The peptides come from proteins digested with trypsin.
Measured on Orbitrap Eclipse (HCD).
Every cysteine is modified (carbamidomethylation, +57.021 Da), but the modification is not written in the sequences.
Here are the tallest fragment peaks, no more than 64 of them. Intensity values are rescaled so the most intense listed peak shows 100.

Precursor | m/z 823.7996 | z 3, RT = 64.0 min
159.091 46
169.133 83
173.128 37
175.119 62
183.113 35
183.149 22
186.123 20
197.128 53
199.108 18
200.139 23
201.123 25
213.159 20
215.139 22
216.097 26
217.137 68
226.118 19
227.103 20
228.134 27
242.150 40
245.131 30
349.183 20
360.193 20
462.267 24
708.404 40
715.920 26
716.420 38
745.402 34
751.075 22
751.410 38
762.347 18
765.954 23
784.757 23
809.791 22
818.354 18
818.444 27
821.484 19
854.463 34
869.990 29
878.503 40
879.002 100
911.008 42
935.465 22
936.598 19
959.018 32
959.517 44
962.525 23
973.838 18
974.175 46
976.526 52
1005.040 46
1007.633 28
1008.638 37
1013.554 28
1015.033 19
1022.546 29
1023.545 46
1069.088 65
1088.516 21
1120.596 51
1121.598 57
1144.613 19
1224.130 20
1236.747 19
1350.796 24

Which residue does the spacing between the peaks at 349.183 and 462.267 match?
The separation is 113.084, consistent with leucine or isoleucine (L/I) at residue mass 113.084.

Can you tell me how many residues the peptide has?
A total of 23 residues.

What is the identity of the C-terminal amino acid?
R = arginine.

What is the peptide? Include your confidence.
LQLAARAIVAIDNPSDIFVISSR [99%]

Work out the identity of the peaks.
ion	m/z
y1	175.12
y3	349.18
y4	462.27
y6	708.40
y7	821.48
y9	1023.55
y10	1120.60
b2	242.15
b9	936.60
b10	1007.63
y19-H2O(2+)	1013.55
y10 isotope	1121.60